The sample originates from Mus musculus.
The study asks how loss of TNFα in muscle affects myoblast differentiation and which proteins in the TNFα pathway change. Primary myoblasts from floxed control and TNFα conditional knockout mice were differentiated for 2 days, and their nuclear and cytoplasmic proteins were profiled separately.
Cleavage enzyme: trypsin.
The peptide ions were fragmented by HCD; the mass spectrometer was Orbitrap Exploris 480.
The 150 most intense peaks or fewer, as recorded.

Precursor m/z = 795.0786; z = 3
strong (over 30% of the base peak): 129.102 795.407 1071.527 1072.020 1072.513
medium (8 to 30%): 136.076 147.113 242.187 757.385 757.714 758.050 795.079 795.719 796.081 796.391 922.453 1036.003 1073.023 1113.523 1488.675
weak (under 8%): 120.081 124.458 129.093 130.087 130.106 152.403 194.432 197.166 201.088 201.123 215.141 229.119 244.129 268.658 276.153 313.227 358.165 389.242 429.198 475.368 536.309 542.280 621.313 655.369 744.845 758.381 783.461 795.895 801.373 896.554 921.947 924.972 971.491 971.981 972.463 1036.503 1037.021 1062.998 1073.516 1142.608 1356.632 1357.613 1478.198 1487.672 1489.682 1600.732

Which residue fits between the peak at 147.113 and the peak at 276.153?
The peaks are 129.040 apart, matching glutamate (E) with residue mass 129.043.

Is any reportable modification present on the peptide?
No, there is none to report.

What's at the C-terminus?
That is lysine (K).

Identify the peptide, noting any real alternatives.
* LKAEVELIMDKGDEFEFLEK (0.99)

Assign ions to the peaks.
{"120.081": "imm(F)", "129.102": "y1-H2O", "130.087": "y1-NH3", "130.106": "y1-H2O 13C", "147.113": "y1", "201.088": "AE internal", "201.123": "EV-CO internal", "229.119": "EV internal", "242.187": "b2", "244.129": "DK internal", "268.658": "y4++", "276.153": "y2", "313.227": "b3", "389.242": "y3", "429.198": "AEVE internal", "536.309": "y4", "621.313": "y10++", "655.369": "b12-H2O++", "757.385": "y19+++", "757.714": "y19+++ 13C", "758.050": "y19+++ 13C2", "758.381": "y19+++ 13C3", "783.461": "b7", "795.079": "parent+++", "795.407": "parent+++ 13C", "896.554": "b8", "921.947": "y15++", "922.453": "y15++ 13C", "971.491": "y16++", "1036.003": "y17++", "1036.503": "y17++ 13C", "1062.998": "y18-NH3++", "1071.527": "y18++", "1072.020": "y18++ 13C", "1072.513": "y18++ 13C2", "1073.023": "y18++ 13C3", "1113.523": "y9", "1142.608": "b10", "1356.632": "y11", "1487.672": "y12", "1488.675": "y12 13C", "1489.682": "y12 13C2", "1600.732": "y13"}